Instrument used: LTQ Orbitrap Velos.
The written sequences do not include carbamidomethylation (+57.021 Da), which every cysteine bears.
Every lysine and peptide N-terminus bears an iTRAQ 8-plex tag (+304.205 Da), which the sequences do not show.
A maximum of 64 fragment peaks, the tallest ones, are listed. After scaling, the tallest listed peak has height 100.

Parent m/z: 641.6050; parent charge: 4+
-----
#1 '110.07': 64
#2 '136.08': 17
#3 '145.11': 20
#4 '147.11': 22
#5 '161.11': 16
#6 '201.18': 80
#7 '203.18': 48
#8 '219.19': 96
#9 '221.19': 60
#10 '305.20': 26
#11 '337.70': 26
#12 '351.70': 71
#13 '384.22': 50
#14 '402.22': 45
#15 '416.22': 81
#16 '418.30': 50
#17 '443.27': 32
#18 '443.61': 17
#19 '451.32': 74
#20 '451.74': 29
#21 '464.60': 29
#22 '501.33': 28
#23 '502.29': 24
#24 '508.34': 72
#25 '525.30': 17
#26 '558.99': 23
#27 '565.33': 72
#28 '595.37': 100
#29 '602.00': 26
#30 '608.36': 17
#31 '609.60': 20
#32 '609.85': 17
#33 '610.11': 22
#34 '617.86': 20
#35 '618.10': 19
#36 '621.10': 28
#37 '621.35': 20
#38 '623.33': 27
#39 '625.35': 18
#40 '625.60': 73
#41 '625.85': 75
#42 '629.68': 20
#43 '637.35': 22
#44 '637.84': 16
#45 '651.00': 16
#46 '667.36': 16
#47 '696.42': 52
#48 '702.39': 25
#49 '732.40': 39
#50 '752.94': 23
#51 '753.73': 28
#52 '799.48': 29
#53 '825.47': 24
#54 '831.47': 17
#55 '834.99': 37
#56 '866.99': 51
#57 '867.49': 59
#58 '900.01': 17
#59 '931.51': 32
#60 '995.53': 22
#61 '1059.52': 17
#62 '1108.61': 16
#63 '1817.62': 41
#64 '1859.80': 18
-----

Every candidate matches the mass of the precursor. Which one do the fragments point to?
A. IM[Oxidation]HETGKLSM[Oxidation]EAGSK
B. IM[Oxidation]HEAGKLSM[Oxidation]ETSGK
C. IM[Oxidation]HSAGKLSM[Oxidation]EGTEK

Candidate B: IM[Oxidation]HEAGKLSM[Oxidation]ETSGK.

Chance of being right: 99%
Fragment annotation:
y1 451.32
y2 508.34
y3 595.37
y4 696.42
y5 825.47
y7 1059.52
y10++ 831.47
y11++ 866.99
y12++ 931.51
y12+++ 621.35
b1 418.30
b2 565.33
b3 702.39
b3++ 351.70
b4++ 416.22
b5++ 451.74
b7+++ 464.60
b8++ 752.94
b8+++ 502.29
b11+++ 623.33
y7-CH4SO 995.53
y8-CH4SO 1108.61
y10-CH4SO++ 799.48
y11-CH4SO++ 834.99
b2-CH4SO 501.33
precursor-CH4SO++++ 625.60
precursor-NH3++++ 637.35
imm. H 110.07
precursor-CH4SO++++ 13C 625.85
y11++ 13C 867.49